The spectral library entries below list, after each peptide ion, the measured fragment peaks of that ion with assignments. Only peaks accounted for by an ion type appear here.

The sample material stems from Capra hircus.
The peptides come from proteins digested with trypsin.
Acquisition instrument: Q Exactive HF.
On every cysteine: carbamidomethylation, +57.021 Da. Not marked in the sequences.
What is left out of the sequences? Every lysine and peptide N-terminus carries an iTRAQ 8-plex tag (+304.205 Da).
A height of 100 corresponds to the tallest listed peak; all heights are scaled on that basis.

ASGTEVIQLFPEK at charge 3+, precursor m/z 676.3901
[
101.07,25 <Imm-Q>
102.05,15 <Imm-E>
242.15,15 <int(IQ)>
305.21,13 <whole tag>
339.21,25 <y3 2+>
348.25,4 <a1>
376.25,24 <b1>
451.31,38 <y1>
463.27,11 <b2>
520.30,6 <b3>
562.35,4 <y2-H2O>
580.35,15 <y2>
603.34,9 <b4-H2O>
621.35,13 <b4>
722.39,9 <a5>
732.38,6 <b5-H2O>
750.39,100 <b5>
824.47,10 <y4>
849.46,77 <b6>
962.54,24 <b7>
1047.59,5 <y6-H2O>
1090.59,13 <b8>
]
Estimated confidence: 99%